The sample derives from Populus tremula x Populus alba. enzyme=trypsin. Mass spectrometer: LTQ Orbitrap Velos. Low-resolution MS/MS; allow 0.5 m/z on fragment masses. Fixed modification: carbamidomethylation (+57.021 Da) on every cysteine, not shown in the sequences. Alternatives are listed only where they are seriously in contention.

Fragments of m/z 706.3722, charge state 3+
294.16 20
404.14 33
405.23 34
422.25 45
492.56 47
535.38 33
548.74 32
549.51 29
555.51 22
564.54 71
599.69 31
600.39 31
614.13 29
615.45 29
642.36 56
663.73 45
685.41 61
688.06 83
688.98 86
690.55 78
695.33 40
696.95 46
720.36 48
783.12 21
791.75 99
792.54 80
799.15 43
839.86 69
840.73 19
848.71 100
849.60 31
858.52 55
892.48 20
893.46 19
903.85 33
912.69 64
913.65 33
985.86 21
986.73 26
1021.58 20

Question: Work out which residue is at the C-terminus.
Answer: K (lysine).

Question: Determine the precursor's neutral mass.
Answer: Applying (m/z − 1.00728) × 3 yields 2116.095 Da.

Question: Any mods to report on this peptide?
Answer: Yes, the following: oxidation on M19.

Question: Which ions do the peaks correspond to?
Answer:
- 294.16: y2+ +M[+15.9949]K
- 422.25: y3+ +Q
- 535.38: y4+ +L
- 720.36: y6+ +NA
- 892.48: y8+ +TA
- 1021.58: y9+ +E
- 615.45: b6+
- 492.56: b10++
- 548.74: b11++ +L
- 663.73: b13++ +ET
- 848.71: b17++
- 985.86: b19++ +QM[+15.9949]
- 783.12: b16-H2O++
- 791.75: y7+ or b16++
- 912.69: b18++ or b9+

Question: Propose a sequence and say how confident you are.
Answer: RSNAVSPTVALETANALQM[+15.9949]K - confident, 99%

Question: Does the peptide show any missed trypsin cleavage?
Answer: 1 (after R1).

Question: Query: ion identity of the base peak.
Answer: The peak at m/z 848.71 is b17++: the first 17 residues (RSNAVSPTVALETANAL), charge 2+.

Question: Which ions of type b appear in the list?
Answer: b6, b10, b11, b13, b17 and b19.